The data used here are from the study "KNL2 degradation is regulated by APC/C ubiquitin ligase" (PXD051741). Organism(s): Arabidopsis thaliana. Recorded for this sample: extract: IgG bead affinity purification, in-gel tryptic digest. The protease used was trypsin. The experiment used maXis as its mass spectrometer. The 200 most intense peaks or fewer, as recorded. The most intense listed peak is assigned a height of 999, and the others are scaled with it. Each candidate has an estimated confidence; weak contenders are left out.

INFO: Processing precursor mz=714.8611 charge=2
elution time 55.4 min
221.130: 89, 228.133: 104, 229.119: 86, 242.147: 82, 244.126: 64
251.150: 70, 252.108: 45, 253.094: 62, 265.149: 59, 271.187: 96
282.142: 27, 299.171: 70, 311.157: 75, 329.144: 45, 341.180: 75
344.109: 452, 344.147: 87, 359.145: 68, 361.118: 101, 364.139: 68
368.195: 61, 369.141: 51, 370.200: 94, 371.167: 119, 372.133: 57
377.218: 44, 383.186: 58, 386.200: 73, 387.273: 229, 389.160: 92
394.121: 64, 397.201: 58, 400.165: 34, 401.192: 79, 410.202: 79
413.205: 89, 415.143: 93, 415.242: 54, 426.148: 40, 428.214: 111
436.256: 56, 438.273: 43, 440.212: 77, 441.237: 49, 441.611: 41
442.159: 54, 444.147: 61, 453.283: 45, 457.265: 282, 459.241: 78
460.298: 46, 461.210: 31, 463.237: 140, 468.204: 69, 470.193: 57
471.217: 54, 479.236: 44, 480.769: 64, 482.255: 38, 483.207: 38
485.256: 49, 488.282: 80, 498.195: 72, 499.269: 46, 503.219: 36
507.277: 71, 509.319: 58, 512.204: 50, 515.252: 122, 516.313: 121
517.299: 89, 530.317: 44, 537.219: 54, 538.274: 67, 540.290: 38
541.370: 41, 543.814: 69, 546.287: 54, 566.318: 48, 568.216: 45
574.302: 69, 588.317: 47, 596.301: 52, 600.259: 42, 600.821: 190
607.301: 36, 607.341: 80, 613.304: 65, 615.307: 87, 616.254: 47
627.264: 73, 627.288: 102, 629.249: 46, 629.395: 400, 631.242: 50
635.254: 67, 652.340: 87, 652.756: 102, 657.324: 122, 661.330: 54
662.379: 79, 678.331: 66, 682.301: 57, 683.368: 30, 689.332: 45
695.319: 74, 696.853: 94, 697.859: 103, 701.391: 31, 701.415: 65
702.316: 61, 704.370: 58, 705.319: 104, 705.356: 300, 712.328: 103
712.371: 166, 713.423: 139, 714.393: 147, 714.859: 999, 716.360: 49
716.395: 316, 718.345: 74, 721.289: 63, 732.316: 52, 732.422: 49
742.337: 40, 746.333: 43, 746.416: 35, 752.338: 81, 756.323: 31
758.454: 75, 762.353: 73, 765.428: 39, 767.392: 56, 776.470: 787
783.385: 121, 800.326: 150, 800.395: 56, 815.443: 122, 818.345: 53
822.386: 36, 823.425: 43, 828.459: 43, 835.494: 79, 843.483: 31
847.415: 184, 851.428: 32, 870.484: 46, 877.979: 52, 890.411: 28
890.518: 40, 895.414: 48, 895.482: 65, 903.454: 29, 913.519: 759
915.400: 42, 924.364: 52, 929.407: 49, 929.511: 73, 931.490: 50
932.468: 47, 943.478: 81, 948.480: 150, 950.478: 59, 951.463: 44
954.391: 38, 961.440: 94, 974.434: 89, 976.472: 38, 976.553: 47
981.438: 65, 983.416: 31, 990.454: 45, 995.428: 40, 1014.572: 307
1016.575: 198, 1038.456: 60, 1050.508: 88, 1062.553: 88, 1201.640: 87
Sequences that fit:
- [+42.0106]-ADDATHFLEVIR (strong, 85%)
- something else (very weak, 15%)
Elemental formula: C63H97N17O21; Calculated monoisotopic mass: 1427.7045 Da; Error: +2.2 ppm; Share of listed intensity explained: 30%; Bonds covered: 8 of 11; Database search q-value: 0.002; Protein: Clathrin heavy chain 2 (CHC2, Q0WLB5); Residues: 1145-1156
Annotated peaks: 344.109 = b3; 387.273 = y3; 415.143 = b4; 457.265 = y7++; 499.269 = y8-NH3++; 516.313 = y4; 600.821 = y10++; 629.395 = y5; 714.859 = precursor++; 758.454 = y6-H2O; 776.470 = y6; 800.326 = b7; 913.519 = y7; 1014.572 = y8